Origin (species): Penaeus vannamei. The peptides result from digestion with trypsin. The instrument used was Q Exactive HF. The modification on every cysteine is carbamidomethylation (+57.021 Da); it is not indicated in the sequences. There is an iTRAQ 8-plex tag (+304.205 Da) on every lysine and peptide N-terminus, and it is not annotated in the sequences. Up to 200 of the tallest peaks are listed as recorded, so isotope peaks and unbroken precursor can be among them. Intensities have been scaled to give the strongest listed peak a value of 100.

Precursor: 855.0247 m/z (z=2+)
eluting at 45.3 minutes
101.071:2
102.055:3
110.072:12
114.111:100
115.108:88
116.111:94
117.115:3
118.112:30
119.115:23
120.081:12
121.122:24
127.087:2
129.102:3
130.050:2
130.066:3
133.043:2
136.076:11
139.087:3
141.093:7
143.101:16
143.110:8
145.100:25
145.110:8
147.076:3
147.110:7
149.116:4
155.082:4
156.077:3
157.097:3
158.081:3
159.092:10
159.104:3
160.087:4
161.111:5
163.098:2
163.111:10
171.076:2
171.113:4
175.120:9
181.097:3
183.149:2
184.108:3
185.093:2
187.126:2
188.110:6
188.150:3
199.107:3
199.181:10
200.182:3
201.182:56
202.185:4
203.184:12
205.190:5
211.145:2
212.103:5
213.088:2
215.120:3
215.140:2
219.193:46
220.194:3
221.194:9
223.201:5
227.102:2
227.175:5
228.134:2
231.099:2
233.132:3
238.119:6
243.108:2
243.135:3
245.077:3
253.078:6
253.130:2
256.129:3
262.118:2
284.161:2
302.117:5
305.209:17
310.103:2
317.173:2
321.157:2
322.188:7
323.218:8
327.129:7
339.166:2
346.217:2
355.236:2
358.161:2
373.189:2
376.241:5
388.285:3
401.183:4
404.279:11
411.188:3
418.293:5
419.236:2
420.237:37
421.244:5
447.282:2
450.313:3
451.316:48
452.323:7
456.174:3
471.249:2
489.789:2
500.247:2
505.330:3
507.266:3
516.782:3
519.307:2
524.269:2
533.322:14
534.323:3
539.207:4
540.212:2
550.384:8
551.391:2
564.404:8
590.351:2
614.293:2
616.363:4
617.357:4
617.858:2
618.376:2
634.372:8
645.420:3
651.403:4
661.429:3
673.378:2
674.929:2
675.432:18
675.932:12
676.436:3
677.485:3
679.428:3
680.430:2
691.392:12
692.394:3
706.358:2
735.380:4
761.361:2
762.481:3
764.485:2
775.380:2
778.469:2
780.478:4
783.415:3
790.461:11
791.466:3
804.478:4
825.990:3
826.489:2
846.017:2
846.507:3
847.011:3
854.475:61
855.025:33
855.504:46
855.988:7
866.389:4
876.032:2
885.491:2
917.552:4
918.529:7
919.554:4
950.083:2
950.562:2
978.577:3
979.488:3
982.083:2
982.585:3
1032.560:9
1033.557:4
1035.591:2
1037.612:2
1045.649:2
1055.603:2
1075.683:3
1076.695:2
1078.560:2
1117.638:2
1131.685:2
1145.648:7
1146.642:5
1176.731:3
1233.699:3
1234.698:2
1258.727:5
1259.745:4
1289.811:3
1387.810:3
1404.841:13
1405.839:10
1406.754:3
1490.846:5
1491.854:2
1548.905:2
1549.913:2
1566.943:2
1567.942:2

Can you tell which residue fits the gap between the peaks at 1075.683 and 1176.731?
The match is threonine (T): gap 101.048, residue mass 101.048.

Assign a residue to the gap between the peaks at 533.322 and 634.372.
Observed difference: 101.050. Matching residue: threonine (T). Residue mass: 101.048.

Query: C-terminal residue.
That is lysine (K).

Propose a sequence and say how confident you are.
DLTGVQNLLK
Confidence in the match: 0.99

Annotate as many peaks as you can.
101.07 [imm Q]; 114.11 [reporter]; 115.11 [reporter]; 116.11 [reporter]; 117.12 [reporter]; 118.11 [reporter]; 119.12 [reporter]; 121.12 [reporter]; 420.24 [b1]; 421.24 [b1 isotope]; 451.32 [y1]; 452.32 [y1 isotope]; 505.33 [a2]; 533.32 [b2]; 534.32 [b2 isotope]; 564.40 [y2]; 616.36 [b3-H2O]; 634.37 [b3]; 645.42 [y9++]; 673.38 [b4-H2O]; 677.49 [y3]; 691.39 [b4]; 692.39 [b4 isotope]; 790.46 [b5]; 791.47 [b5 isotope]; 846.02 [parent-H2O++]; 846.51 [parent-NH3++]; 847.01 [parent-NH3++ isotope]; 855.03 [parent++]; 918.53 [b6]; 1032.56 [b7]; 1033.56 [b7 isotope]; 1075.68 [y7]; 1076.70 [y7 isotope]; 1145.65 [b8]; 1146.64 [b8 isotope]; 1176.73 [y8]; 1258.73 [b9]; 1289.81 [y9]

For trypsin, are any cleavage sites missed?
No missed sites.

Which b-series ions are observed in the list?
b1, b2, b3, b4, b5, b6, b7, b8 and b9.